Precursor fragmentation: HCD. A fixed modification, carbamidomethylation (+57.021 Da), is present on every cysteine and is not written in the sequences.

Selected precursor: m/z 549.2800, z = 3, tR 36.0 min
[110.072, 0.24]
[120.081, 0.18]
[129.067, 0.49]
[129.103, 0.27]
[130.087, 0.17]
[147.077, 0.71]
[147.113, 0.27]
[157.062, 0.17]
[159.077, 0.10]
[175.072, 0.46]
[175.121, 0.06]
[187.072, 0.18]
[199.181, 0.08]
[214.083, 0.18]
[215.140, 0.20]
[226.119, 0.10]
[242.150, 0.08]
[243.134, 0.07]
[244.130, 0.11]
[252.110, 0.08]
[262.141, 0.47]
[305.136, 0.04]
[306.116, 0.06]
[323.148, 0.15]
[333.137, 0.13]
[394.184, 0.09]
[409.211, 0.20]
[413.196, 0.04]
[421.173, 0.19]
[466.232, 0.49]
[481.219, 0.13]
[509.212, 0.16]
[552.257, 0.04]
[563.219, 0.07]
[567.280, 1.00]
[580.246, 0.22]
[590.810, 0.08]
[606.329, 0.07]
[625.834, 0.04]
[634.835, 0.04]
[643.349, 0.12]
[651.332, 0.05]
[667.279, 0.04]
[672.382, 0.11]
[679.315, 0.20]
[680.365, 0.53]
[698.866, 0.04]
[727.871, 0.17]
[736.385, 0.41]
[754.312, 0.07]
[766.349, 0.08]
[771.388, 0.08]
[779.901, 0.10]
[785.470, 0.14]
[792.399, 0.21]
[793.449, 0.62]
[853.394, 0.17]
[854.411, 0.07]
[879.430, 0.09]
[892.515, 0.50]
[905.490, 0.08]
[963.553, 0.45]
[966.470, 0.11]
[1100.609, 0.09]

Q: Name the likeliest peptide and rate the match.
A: SSGEANHAVLITGFDK 99%

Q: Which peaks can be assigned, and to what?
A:
  110.072 H immonium
  120.081 F immonium
  129.103 y1-H2O
  130.087 y1-NH3
  147.077 a2
  147.113 y1
  157.062 b2-H2O
  159.077 TG internal
  175.072 b2
  187.072 GE internal
  214.083 b3-H2O
  215.140 IT internal
  244.130 y2-H2O
  252.110 NH internal
  262.141 y2
  323.148 ANH internal
  333.137 b7-H2O²⁺
  394.184 ANHA internal
  409.211 y3
  421.173 TGFD internal
  466.232 y4
  567.280 y5
  590.810 b12²⁺
  634.835 y12-NH3²⁺
  643.349 y12²⁺
  680.365 y6
  698.866 y13-H2O²⁺
  727.871 y14-NH3²⁺
  736.385 y14²⁺
  754.312 b8
  771.388 y15-NH3²⁺
  779.901 y15²⁺
  793.449 y7
  853.394 b9
  892.515 y8
  963.553 y9
  966.470 b10
  1100.609 y10

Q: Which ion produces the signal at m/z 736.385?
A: The ion observed at m/z 736.385 is y14²⁺. It represents the last 14 residues (GEANHAVLITGFDK), charge 2+.

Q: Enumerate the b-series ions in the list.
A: b2, b8, b9, b10 and b12.

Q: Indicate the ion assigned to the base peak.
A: The annotation at m/z 567.280 is y5, which stands for the last 5 residues (TGFDK), charge 1+.

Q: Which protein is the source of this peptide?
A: Cathepsin O (CTSO, P43234), residues 263 to 278.